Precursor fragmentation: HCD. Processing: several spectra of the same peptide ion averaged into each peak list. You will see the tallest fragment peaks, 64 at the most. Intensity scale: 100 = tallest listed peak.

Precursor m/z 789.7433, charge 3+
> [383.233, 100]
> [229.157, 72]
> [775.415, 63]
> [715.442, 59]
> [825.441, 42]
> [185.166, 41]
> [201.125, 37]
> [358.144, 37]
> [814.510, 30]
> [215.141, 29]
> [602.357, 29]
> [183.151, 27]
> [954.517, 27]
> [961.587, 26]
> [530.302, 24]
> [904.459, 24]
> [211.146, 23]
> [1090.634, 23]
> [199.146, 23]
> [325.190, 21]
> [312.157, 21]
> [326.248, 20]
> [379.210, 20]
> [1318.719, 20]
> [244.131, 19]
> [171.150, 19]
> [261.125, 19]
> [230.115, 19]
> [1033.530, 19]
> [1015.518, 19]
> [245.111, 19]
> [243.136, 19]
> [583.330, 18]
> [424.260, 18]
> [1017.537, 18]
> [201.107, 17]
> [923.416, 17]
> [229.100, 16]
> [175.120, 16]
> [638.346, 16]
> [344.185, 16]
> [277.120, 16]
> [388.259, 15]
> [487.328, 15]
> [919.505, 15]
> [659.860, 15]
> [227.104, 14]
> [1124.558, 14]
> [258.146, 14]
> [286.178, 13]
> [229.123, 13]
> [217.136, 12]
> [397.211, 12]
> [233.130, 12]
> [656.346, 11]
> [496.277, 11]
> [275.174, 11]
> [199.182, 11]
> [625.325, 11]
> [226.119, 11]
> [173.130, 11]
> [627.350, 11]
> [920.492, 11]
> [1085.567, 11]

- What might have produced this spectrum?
  VILVNDDYTPM[Oxidation]EFVIDVLQK (prob. 99%)

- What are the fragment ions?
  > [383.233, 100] unassigned
> [229.157, 72] unassigned
> [775.415, 63] unassigned
> [715.442, 59] y6+
> [825.441, 42] unassigned
> [185.166, 41] a2+
> [201.125, 37] unassigned
> [358.144, 37] unassigned
> [814.510, 30] y7+
> [215.141, 29] unassigned
> [602.357, 29] y5+
> [183.151, 27] unassigned
> [954.517, 27] unassigned
> [961.587, 26] y8+
> [530.302, 24] unassigned
> [904.459, 24] unassigned
> [211.146, 23] unassigned
> [1090.634, 23] y9+
> [199.146, 23] unassigned
> [325.190, 21] unassigned
> [312.157, 21] unassigned
> [326.248, 20] b3+
> [379.210, 20] unassigned
> [1318.719, 20] unassigned
> [244.131, 19] unassigned
> [171.150, 19] unassigned
> [261.125, 19] unassigned
> [230.115, 19] unassigned
> [1033.530, 19] b9+
> [1015.518, 19] b9-H2O+
> [245.111, 19] unassigned
> [243.136, 19] unassigned
> [583.330, 18] unassigned
> [424.260, 18] unassigned
> [1017.537, 18] unassigned
> [201.107, 17] unassigned
> [923.416, 17] unassigned
> [229.100, 16] unassigned
> [175.120, 16] unassigned
> [638.346, 16] unassigned
> [344.185, 16] unassigned
> [277.120, 16] unassigned
> [388.259, 15] y3+
> [487.328, 15] y4+
> [919.505, 15] unassigned
> [659.860, 15] unassigned
> [227.104, 14] unassigned
> [1124.558, 14] unassigned
> [258.146, 14] y2-NH3+
> [286.178, 13] unassigned
> [229.123, 13] unassigned
> [217.136, 12] unassigned
> [397.211, 12] unassigned
> [233.130, 12] unassigned
> [656.346, 11] unassigned
> [496.277, 11] unassigned
> [275.174, 11] y2+
> [199.182, 11] unassigned
> [625.325, 11] unassigned
> [226.119, 11] unassigned
> [173.130, 11] unassigned
> [627.350, 11] unassigned
> [920.492, 11] unassigned
> [1085.567, 11] unassigned